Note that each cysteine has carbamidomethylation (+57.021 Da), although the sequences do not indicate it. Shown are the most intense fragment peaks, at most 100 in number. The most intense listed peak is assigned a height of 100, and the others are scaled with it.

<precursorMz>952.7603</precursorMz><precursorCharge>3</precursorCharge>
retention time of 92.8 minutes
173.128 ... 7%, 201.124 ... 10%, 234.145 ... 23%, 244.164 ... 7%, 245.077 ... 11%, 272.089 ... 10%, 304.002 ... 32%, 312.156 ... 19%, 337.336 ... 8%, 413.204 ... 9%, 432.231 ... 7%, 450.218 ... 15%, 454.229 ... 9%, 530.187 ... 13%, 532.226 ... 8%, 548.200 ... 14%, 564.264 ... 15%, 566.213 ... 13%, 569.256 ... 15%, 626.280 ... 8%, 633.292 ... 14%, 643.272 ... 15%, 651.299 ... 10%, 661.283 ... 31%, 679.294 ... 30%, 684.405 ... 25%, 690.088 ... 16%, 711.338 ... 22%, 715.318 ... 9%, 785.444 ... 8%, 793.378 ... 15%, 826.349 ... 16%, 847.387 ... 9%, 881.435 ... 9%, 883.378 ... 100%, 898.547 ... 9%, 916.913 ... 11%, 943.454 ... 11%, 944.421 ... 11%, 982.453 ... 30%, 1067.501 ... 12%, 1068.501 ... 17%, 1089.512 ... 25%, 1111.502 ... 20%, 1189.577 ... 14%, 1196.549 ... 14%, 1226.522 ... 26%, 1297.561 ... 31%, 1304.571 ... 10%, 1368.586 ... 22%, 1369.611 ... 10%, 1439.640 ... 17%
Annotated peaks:
y2 +SK 234.145
y4 +SE 450.218
y5 +N 564.264
y6 +F 711.338
y7 +D 826.349
y8 +G 883.378
y9 +V 982.453
y10 +E 1111.502
y11 +D 1226.522
y12 +A 1297.561
y13 +A 1368.586
y14 +A 1439.640
y21++ 1089.512
y23++ +SI 1189.577
b5 566.213
b6 +I 679.294
b12 1304.571
b5-H2O 548.200
b6-H2O 661.283
a6 651.299
int(SI-CO) 173.128
int(SI) 201.124
int(DE) 245.077
int(DSIP) 413.204
int(PLEN) 454.229
int(PLEND) 569.256
int(PLENDG) 626.280
Proposed peptide: EFSDSIPLENDGLAAADEVGDFNSESK
Estimated confidence: 0.99
Also possible: -
PTMs: none
Calculated mass: 2855.2621 Da
Cleavages seen: 16 of 26
Source protein: LRR binding FLII interacting protein 1 (LRRFIP1, A0A3Q1MHP5)
Protein positions: 1041-1067
Protein's organism: Bos taurus
Neutral mass: 2855.259 Da
Stretches of unproven order: E1-D4, P7-G12, S24-E25, S26-K27

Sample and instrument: The material is from Bos taurus. Sample details: material: testes parenchyma. enzyme=trypsin. Acquisition details: instrument Q Exactive, fragmentation HCD.